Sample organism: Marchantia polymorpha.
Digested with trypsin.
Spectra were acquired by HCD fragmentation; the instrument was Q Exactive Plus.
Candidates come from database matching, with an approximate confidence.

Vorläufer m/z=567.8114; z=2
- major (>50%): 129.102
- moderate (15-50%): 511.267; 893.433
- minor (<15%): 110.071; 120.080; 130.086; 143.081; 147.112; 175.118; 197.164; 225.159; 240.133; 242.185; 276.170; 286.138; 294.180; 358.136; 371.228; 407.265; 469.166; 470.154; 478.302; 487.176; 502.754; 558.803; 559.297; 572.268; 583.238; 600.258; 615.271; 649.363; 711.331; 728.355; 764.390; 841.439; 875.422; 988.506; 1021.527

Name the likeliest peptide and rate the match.
LKEDGNALFK
Conf.: 0.99

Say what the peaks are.
y_1-H2O at 129.102 | y_8 at 893.433 | y_9++ at 511.267 | b_2 at 242.185 | y_7 at 764.390 | y_2 at 294.180 | y_1 at 147.112 | y_8-H2O at 875.422 | y_6 at 649.363 | y_9-NH3++ at 502.754 | imm F at 120.080 | y_1-NH3 at 130.086 | b_3 at 371.228 | b_7 at 728.355 | y_3 at 407.265 | y_9 at 1021.527 | b_8 at 841.439 | b_2-NH3 at 225.159 | precursor-NH3++ at 559.297 | y_4 at 478.302 | int(DGNA) at 358.136 | y_2-H2O at 276.170 | b_9 at 988.506 | precursor-H2O++ at 558.803 | b_7-NH3 at 711.331

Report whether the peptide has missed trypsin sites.
Missed sites: 1, after K2.

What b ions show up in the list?
b2, b3, b7, b8 and b9.